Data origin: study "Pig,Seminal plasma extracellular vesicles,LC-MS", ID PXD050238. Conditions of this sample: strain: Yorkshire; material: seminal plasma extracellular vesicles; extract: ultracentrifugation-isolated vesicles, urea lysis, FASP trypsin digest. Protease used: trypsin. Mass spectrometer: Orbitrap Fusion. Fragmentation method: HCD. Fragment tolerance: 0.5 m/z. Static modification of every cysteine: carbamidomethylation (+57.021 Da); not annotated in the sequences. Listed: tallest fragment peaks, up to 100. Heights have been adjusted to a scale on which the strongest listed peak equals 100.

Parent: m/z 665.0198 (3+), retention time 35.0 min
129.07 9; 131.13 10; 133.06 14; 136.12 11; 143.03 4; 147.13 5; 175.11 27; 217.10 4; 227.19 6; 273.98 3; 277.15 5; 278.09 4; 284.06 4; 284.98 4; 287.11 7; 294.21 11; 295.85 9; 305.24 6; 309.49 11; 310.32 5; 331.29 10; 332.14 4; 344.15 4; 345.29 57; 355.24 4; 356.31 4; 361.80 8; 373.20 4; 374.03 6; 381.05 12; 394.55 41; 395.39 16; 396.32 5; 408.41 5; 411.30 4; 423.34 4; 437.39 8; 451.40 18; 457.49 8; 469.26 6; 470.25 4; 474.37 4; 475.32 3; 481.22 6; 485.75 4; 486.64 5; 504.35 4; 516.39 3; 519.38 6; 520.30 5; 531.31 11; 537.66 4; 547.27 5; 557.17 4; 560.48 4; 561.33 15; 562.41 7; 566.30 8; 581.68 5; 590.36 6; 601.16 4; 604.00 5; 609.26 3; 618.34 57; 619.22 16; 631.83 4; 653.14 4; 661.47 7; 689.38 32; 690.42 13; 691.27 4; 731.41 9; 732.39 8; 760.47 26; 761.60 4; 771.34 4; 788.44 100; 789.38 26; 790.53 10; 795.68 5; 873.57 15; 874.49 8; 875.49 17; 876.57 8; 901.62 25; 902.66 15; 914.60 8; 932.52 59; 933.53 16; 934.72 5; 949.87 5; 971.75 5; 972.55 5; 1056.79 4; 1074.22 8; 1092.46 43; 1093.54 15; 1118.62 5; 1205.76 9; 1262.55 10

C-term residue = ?
It is arginine (R).

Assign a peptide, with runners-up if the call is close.
HRPQVAVICGSGLGGLTDR (secure)

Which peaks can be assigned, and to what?
175.11 (y1), 277.15 (b2-NH3), 294.21 (b2), 345.29 (b6++), 394.55 (b7++ or y8++), 451.40 (b8++), 504.35 (y4), 519.38 (b4), 531.31 (b9++), 561.33 (y5), 562.41 (y5 isotope), 618.34 (y6 or b5), 631.83 (b12++), 689.38 (b6), 690.42 (b6 isotope), 731.41 (y7), 760.47 (a7), 788.44 (y8 or b7), 873.57 (a8), 875.49 (y9), 876.57 (y9 isotope), 932.52 (y10), 933.53 (y10 isotope), 1092.46 (y11), 1093.54 (y11 isotope), 1118.62 (b10), 1205.76 (b11 or y12), 1262.55 (b12)

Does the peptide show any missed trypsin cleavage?
No missed cleavages.

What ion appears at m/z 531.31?
The identity of the m/z 531.31 peak is b9++: the first 9 residues (HRPQVAVIC), charge 2+.

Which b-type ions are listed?
b2, b4, b6, b8, b9, b10 and b12.

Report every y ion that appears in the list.
y1, y4, y5, y7, y9, y10 and y11.